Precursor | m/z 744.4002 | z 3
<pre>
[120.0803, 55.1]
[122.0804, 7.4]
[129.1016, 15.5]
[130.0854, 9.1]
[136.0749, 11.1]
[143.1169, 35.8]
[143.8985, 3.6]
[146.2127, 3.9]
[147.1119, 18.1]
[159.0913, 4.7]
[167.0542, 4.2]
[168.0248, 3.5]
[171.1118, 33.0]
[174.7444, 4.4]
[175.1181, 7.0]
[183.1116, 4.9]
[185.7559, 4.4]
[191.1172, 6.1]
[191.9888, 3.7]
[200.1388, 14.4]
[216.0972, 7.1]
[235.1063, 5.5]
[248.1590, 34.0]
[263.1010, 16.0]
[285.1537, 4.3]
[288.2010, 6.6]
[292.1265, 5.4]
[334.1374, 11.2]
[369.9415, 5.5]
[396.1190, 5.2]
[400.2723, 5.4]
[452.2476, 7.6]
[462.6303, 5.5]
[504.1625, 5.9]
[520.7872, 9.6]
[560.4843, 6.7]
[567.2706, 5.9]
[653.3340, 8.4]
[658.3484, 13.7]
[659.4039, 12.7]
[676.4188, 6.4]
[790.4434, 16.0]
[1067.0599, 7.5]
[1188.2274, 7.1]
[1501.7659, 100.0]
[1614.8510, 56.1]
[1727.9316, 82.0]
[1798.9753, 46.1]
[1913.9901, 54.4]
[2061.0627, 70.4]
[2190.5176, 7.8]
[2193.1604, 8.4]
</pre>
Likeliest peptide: VAFDALLWRPVNEGSSQITK
Confidence: high, 90%
Alternative assignments: none
Chemical formula: C101H159N27O30 | Calculated monoisotopic mass: 2230.1746 Da | Precursor mass error: +1.9 ppm | Cleavages seen: 9 of 19 | Precursor neutral mass: 2230.179 Da | Residues whose order the peaks leave open: V1-A2, R9-I18
Ions assigned: y_1+ (147.11); y_2+ (248.16); y_12++ (658.35); y_13+ (1501.77); y_14+ (1614.85); y_15+ (1727.93); y_16+ (1798.98); y_17+ (1913.99); y_18+ (2061.06); b_2+ (171.11); y_1-H2O+ (129.10); y_1-NH3+ (130.09); a_2+ (143.12); SQ internal (216.10); FD-CO internal (235.11); FD internal (263.10); AFD internal (334.14); immonium F (120.08); immonium W (159.09)

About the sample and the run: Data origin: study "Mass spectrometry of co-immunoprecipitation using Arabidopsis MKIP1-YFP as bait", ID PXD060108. The sample was sourced from Arabidopsis thaliana. Co-immunoprecipitation with anti-YFP beads coupled to shotgun proteomics was used to identify proteins bound to the plastid protein MKIP1 in Arabidopsis lines expressing MKIP1-YFP, with untransformed wild-type (Col-0) plants as controls. Three independent experiments with multiple replicate plants were analysed separately. The peptides come from proteins digested with trypsin. For these measurements the instrument was Q Exactive. Charge deconvolution was applied to those fragments whose charge was readable.